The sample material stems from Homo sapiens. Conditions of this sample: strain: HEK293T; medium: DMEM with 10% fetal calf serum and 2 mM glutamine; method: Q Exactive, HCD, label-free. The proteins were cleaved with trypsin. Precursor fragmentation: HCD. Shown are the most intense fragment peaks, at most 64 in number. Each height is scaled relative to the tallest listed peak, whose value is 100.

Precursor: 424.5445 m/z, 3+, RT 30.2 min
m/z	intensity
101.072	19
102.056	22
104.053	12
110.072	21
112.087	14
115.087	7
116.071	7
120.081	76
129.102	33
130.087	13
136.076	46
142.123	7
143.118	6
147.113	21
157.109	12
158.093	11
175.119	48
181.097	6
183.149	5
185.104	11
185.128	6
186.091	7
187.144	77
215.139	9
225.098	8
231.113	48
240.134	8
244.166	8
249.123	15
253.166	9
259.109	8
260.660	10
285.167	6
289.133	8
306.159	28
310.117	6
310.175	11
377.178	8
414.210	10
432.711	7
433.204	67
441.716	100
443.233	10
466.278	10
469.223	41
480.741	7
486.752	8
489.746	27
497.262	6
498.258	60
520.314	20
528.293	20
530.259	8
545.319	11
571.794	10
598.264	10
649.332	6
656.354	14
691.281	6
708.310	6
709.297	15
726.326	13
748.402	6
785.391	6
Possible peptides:
1. EFIRQEYMR: 99%
Formula: C56H86N16O16S
Calculated mass: 1270.6128 Da
Precursor error: -0.9 ppm
Bond coverage: 8 of 8
From protein: Calmodulin-regulated spectrin-associated protein 2 (CAMSAP2, Q08AD1)
Residues: 1230-1238
Protein's organism: Homo sapiens
Stretches of unproven order: none
Assignments: y1 (175.119), y2 (306.159), y3 (469.223), y4 (598.264), y5 (726.326), y6++ (441.716), y7++ (498.258), y8++ (571.794), y1-H2O (157.109), y1-NH3 (158.093), y2-NH3 (289.133), y5-H2O (708.310), y5-NH3 (709.297), y6-H2O++ (432.711), y6-NH3++ (433.204), y7-NH3++ (489.746), b2-H2O (259.109), b4-H2O (528.293), b5-H2O (656.354), b6-H2O (785.391), a1 (102.056), a2 (249.123), RQ internal (285.167), RQE internal (414.210), FIRQ internal (545.319), Q immonium (101.072), M immonium (104.053), R-NH3 immonium (112.087), F immonium (120.081), Y immonium (136.076)